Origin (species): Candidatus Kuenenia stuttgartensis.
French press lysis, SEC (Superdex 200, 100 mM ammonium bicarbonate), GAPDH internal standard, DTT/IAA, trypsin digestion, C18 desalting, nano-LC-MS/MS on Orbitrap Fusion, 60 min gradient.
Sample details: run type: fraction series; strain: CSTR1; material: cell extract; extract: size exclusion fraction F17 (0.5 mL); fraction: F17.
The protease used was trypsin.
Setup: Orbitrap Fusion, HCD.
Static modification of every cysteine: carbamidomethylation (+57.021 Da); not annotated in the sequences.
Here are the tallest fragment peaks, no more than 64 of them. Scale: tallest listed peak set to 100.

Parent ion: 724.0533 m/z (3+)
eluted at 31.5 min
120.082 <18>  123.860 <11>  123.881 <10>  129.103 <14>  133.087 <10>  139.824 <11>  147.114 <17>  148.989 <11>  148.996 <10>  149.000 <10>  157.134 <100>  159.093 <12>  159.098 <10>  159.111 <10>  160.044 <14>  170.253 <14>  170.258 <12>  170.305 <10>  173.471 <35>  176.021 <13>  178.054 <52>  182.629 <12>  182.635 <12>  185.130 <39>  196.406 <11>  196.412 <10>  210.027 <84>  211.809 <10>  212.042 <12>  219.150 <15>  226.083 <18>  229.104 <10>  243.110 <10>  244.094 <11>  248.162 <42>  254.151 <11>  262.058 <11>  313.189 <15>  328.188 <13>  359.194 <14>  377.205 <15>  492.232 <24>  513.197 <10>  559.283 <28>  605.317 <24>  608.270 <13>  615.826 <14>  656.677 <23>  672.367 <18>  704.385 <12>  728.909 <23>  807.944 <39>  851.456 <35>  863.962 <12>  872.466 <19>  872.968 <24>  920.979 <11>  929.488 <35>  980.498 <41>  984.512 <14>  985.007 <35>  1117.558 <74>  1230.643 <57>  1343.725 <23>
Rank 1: ALQNEGTLIIHEFVLDETK
Estimated confidence: 99%
Monoisotopic mass: 2169.1317 Da | Mass error: +2.9 ppm | Backbone bonds with an ion: 16 of 18 | Neutral mass: 2169.138 Da
Labelled peaks:
mz,ion
120.082,imm F
129.103,y(1)-H2O+
147.114,y(1)+
157.134,a(2)+
185.130,b(2)+
226.083,internal NE-H2O
243.110,internal QN
244.094,internal NE
248.162,y(2)+
313.189,b(3)+
328.188,internal VLD
359.194,y(3)-H2O+
377.205,y(3)+
492.232,y(4)+
559.283,y(9)++
605.317,y(5)+
615.826,y(10)++
672.367,y(11)++
704.385,y(6)+
728.909,y(12)++
807.944,y(14)++
851.456,y(7)+
872.466,y(15)++
872.968,y(15)++ iso1
920.979,y(16)-NH3++
929.488,y(16)++
980.498,y(8)+
984.512,y(17)-H2O++
985.007,y(17)-NH3++
1117.558,y(9)+
1230.643,y(10)+
1343.725,y(11)+